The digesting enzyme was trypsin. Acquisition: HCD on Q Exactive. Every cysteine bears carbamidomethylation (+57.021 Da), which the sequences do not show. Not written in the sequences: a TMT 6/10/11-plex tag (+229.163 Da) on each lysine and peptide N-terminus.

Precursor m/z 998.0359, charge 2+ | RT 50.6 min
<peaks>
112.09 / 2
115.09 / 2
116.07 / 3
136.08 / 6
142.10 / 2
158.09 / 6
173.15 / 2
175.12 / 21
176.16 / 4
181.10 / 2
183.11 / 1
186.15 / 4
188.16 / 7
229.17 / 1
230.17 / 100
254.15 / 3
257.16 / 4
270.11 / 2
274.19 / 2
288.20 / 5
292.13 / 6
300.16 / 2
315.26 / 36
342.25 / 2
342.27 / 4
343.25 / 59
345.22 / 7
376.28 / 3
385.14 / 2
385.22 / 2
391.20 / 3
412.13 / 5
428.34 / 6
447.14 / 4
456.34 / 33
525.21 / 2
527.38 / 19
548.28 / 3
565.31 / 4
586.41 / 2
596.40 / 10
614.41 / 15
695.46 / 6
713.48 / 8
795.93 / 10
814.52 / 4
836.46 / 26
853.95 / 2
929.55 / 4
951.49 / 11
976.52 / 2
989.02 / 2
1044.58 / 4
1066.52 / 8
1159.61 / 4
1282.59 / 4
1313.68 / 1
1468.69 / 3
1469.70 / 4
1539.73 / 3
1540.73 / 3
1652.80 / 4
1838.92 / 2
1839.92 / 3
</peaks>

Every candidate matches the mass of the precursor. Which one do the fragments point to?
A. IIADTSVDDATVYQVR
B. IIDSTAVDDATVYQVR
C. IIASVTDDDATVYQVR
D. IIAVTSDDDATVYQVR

C: IIASVTDDDATVYQVR.

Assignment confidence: 99%
Peak annotations: 175.12: y1 +R, 274.19: y2 +V, 565.31: y4 +YQ, 836.46: y7 +ATV, 951.49: y8 +D, 1066.52: y9 +D, 1282.59: y11 +TD, 1468.69: y13 +SV, 1539.73: y14 +A, 1652.80: y15 +I, 343.25: b1 +I, 456.34: b2 +I, 527.38: b3 +A, 614.41: b4 +S, 713.48: b5 +V, 814.52: b6 +T, 929.55: b7 +D, 1044.58: b8 +D, 1159.61: b9 +D, 158.09: y1-NH3, 257.16: y2-NH3, 385.22: y3-NH3, 548.28: y4-NH3, 596.40: b4-H2O, 695.46: b5-H2O, 1313.68: b11-H2O, 315.26: a1, 428.34: a2, 586.41: a4, 989.02: parent-H2O^2, 292.13: internal YQ, 391.20: internal VYQ, 447.14: internal TDDD, 112.09: imm. R-NH3, 136.08: imm. Y, 230.17: intact tag, 1469.70: y13 isotope, 1540.73: y14 isotope